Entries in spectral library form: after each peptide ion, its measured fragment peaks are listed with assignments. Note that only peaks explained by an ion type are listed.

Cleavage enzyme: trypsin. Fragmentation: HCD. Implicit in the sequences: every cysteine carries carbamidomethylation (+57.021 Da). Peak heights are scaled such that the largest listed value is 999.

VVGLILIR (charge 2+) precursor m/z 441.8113
moz: 171.149 | int: 737 | annotation: a2
moz: 175.119 | int: 98 | annotation: y1
moz: 199.144 | int: 209 | annotation: b2
moz: 199.181 | int: 43 | annotation: LI-CO internal
moz: 227.174 | int: 35 | annotation: LI internal
moz: 256.167 | int: 108 | annotation: b3
moz: 284.196 | int: 59 | annotation: GLI internal
moz: 384.265 | int: 34 | annotation: y3-NH3
moz: 401.288 | int: 57 | annotation: y3
moz: 514.370 | int: 150 | annotation: y4
moz: 627.459 | int: 45 | annotation: y5
moz: 684.477 | int: 999 | annotation: y6
moz: 783.549 | int: 149 | annotation: y7
Estimated probability: 0.99

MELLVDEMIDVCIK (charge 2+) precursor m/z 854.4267
moz: 199.181 | int: 246 | annotation: LL-CO internal
moz: 215.139 | int: 91 | annotation: EL-CO internal
moz: 227.176 | int: 205 | annotation: LL internal
moz: 233.096 | int: 274 | annotation: a2
moz: 243.135 | int: 74 | annotation: EL internal
moz: 245.078 | int: 92 | annotation: DE internal
moz: 260.197 | int: 82 | annotation: y2
moz: 261.091 | int: 999 | annotation: b2
moz: 356.218 | int: 116 | annotation: ELL internal
moz: 374.176 | int: 777 | annotation: b3
moz: 420.231 | int: 281 | annotation: y3
moz: 459.268 | int: 113 | annotation: a4
moz: 487.259 | int: 81 | annotation: b4
moz: 489.202 | int: 111 | annotation: DEMI internal
moz: 519.297 | int: 187 | annotation: y4
moz: 634.326 | int: 174 | annotation: y5
moz: 747.415 | int: 134 | annotation: y6
moz: 878.450 | int: 143 | annotation: y7
moz: 1007.498 | int: 138 | annotation: y8
moz: 1122.520 | int: 401 | annotation: y9
moz: 1221.578 | int: 345 | annotation: y10
moz: 1334.687 | int: 120 | annotation: y11
Estimated probability: 0.99

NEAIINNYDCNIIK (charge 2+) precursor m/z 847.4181
moz: 216.099 | int: 240 | annotation: a2
moz: 226.084 | int: 106 | annotation: b2-H2O
moz: 244.093 | int: 888 | annotation: b2
moz: 260.198 | int: 222 | annotation: y2
moz: 297.119 | int: 90 | annotation: b3-H2O
moz: 315.131 | int: 999 | annotation: b3
moz: 388.169 | int: 138 | annotation: CNI internal
moz: 428.218 | int: 215 | annotation: b4
moz: 647.359 | int: 97 | annotation: y5
moz: 925.444 | int: 135 | annotation: y7
moz: 1039.494 | int: 151 | annotation: y8
moz: 1153.533 | int: 343 | annotation: y9
moz: 1266.621 | int: 383 | annotation: y10
moz: 1379.714 | int: 109 | annotation: y11
moz: 1450.744 | int: 87 | annotation: y12
Estimated probability: 0.99

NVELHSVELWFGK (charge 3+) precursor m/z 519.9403
moz: 159.092 | int: 529 | annotation: immonium W
moz: 186.124 | int: 999 | annotation: a2
moz: 187.108 | int: 108 | annotation: y2-NH3
moz: 197.092 | int: 54 | annotation: b2-NH3
moz: 201.124 | int: 54 | annotation: VE-CO internal
moz: 204.135 | int: 523 | annotation: y2
moz: 214.119 | int: 107 | annotation: b2
moz: 225.098 | int: 61 | annotation: HS internal
moz: 229.120 | int: 56 | annotation: VE internal
moz: 251.151 | int: 144 | annotation: LH internal
moz: 300.169 | int: 55 | annotation: LW internal
moz: 351.203 | int: 547 | annotation: y3
moz: 362.184 | int: 66 | annotation: ELH-H2O internal
moz: 380.194 | int: 125 | annotation: ELH internal
moz: 537.282 | int: 292 | annotation: y4
moz: 542.784 | int: 78 | annotation: y9-H2O 2+
moz: 551.789 | int: 336 | annotation: y9 2+
moz: 599.331 | int: 70 | annotation: y10-H2O 2+
moz: 608.332 | int: 59 | annotation: y10 2+
moz: 650.365 | int: 163 | annotation: y5
moz: 663.844 | int: 96 | annotation: y11-H2O 2+
moz: 664.349 | int: 109 | annotation: y11-NH3 2+
moz: 672.855 | int: 94 | annotation: y11 2+
moz: 722.395 | int: 48 | annotation: y12 2+
moz: 761.398 | int: 56 | annotation: b7-H2O
moz: 779.408 | int: 198 | annotation: b7
moz: 878.483 | int: 107 | annotation: y7
moz: 965.513 | int: 264 | annotation: y8
Estimated probability: 0.99